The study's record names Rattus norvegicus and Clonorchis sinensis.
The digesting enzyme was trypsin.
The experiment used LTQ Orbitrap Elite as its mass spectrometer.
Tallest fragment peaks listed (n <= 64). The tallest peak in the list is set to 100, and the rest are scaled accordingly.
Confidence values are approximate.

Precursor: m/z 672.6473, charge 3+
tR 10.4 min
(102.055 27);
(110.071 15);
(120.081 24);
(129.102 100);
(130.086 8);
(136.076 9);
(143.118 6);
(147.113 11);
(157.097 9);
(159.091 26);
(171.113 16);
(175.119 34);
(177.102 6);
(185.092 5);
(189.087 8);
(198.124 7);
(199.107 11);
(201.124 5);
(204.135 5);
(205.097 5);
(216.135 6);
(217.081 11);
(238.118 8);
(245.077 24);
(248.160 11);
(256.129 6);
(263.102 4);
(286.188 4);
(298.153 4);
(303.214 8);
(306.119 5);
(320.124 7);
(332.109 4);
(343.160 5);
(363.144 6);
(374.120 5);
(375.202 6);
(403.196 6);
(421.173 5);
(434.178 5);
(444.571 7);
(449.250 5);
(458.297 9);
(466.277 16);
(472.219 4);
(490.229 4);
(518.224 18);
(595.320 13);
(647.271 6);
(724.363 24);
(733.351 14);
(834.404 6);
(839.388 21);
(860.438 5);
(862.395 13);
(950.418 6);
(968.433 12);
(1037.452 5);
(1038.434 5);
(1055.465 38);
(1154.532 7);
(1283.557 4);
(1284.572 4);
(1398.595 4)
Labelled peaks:
m/z 175.119: y1 +R
m/z 303.214: y2 +K
m/z 466.277: y3 +Y
m/z 595.320: y4 +E
m/z 724.363: y5 +E
m/z 839.388: y6 +D
m/z 968.433: y7 +E
m/z 1055.465: y8 +S
m/z 1154.532: y9 +V
m/z 1398.595: y11 +DE
m/z 216.135: b2 +KS
m/z 157.097: b3²⁺ +P
m/z 733.351: b7
m/z 862.395: b8 +E
m/z 286.188: y2-NH3
m/z 449.250: y3-NH3
m/z 950.418: y7-H2O
m/z 1037.452: y8-H2O
m/z 1038.434: y8-NH3
m/z 198.124: b2-H2O
m/z 199.107: b2-NH3
m/z 834.404: a8
m/z 177.102: int(GF-CO)
m/z 185.092: int(SP)
m/z 189.087: int(SE-CO)
m/z 205.097: int(GF)
m/z 217.081: int(SE)
m/z 238.118: int(PTG-H2O)
m/z 245.077: int(DE)
m/z 256.129: int(PTG)
m/z 263.102: int(FD)
m/z 320.124: int(GFD)
m/z 332.109: int(SED)
m/z 343.160: int(SPTG)
m/z 374.120: int(EDE)
m/z 403.196: int(PTGF)
m/z 421.173: int(TGFD)
m/z 518.224: int(PTGFD)
m/z 647.271: int(PTGFDE)
m/z 102.055: Imm-E
m/z 120.081: Imm-F
m/z 136.076: Imm-Y
Candidates, best first: {"KSPTGFDEVSEDEEYKR": "99%"}
Modifications: none
Formula: C86H130N22O34
Intensity explained: 63%
Cleavages seen: 13 of 16
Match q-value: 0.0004
Precursor neutral mass: 2014.920 Da
Stretches of unproven order: K1-S2, T4-F6